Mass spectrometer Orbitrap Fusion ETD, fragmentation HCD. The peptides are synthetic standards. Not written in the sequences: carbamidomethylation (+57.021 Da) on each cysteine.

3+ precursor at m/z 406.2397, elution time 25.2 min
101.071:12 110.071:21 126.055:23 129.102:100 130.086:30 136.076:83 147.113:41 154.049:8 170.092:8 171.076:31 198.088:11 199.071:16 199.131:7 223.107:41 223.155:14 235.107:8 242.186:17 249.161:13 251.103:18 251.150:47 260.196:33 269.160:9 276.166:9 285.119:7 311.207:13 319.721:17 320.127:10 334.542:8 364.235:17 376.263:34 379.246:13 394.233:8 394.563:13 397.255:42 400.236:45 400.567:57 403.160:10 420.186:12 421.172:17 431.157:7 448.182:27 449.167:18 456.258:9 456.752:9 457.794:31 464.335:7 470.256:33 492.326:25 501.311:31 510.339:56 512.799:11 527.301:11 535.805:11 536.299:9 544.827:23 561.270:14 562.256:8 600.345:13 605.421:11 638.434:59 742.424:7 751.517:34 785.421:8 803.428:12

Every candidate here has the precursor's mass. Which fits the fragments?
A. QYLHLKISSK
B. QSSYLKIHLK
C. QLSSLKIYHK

B

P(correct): 99%
Peak assignments: y1 147.11, y2 260.20, y3 397.26, y3^2 199.13, y4 510.34, y5 638.43, y5^2 319.72, y6 751.52, y6^2 376.26, y7^2 457.79, y8^2 501.31, y8^3 334.54, y9^2 544.83, b9^2 535.81, y1-H2O 129.10, y1-NH3 130.09, y2-H2O 242.19, y3-H2O 379.25, y4-H2O 492.33, y5-NH3^2 311.21, b2-H2O 198.09, b2-NH3 199.07, b3-H2O 285.12, b4-H2O 448.18, b4-NH3 449.17, b5-H2O 561.27, b7-NH3 803.43, b8-H2O^2 470.26, a1 101.07, precursor-H2O^3 400.24, precursor-NH3^3 400.57, int. SY-CO 223.11, int. IH-CO 223.16, int. SY 251.10, int. IH 251.15, int. IHL 364.24, immonium H 110.07, immonium Y 136.08, b9^2 M+1 536.30